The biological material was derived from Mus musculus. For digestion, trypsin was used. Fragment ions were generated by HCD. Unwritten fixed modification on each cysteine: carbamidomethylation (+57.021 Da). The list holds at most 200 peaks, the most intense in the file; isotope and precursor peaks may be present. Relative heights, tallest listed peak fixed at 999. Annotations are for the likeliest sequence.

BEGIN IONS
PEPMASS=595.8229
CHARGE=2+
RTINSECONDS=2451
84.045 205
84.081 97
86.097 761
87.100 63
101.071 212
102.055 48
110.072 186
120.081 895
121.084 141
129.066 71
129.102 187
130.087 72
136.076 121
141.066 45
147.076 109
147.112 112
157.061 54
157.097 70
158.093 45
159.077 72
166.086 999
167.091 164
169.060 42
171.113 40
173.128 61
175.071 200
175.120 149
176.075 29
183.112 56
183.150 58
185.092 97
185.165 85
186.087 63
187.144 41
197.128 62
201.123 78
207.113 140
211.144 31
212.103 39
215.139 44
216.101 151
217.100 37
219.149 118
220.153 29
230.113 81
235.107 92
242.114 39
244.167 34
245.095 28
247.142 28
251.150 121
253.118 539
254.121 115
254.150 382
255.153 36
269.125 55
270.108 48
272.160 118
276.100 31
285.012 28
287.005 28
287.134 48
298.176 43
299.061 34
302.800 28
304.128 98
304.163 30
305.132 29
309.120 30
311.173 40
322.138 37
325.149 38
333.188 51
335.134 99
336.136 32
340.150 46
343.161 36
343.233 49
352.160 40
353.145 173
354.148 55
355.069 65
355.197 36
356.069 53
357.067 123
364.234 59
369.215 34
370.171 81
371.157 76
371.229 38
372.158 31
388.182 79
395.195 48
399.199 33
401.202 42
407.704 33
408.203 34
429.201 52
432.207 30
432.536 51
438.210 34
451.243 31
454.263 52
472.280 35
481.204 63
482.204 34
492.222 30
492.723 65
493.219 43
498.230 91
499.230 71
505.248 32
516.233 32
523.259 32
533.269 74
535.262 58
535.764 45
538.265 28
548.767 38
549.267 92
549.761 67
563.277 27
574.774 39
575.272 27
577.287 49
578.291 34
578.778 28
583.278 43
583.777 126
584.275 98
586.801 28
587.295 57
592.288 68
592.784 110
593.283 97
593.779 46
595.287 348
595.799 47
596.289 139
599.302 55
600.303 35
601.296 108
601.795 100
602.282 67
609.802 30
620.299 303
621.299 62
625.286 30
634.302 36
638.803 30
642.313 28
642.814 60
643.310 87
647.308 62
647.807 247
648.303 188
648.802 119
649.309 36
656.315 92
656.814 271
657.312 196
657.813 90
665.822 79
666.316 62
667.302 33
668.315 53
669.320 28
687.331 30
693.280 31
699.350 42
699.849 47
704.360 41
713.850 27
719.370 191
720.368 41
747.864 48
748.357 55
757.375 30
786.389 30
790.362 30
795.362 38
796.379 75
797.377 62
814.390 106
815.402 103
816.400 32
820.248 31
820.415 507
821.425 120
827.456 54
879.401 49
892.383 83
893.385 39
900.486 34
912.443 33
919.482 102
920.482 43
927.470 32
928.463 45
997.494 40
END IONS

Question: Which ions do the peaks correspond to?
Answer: 175.12 (y1 +R), 333.19 (y3 +SA), 533.27 (y5 +AE), 620.30 (y6 +S), 719.37 (y7 +V), 820.42 (y8 +T), 919.48 (y9 +V), 159.08 (b2 +GT), 272.16 (b3 +L), 371.23 (b4 +V), 472.28 (b5 +T), 158.09 (y1-NH3), 602.28 (y6-H2O), 451.24 (y9-H2O^2), 141.07 (b2-H2O), 254.15 (b3-H2O), 454.26 (b5-H2O), 927.47 (b10-H2O), 244.17 (a3), 343.23 (a4), 84.05 (imm E-H2O), 86.10 (imm L/I), 102.06 (imm E), 87.10 (imm L/I isotope), 255.15 (b3-H2O isotope), 621.30 (y6 isotope), 720.37 (y7 isotope), 821.43 (y8 isotope), 920.48 (y9 isotope)

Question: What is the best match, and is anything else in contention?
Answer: GTLVTVSAESAR, confident, 99%

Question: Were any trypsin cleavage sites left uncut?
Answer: The peptide contains none.

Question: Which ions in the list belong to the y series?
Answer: y1, y3, y5, y6, y7, y8 and y9.

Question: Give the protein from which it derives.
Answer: Igh protein (Igh, Q58E61), residues 134 to 145.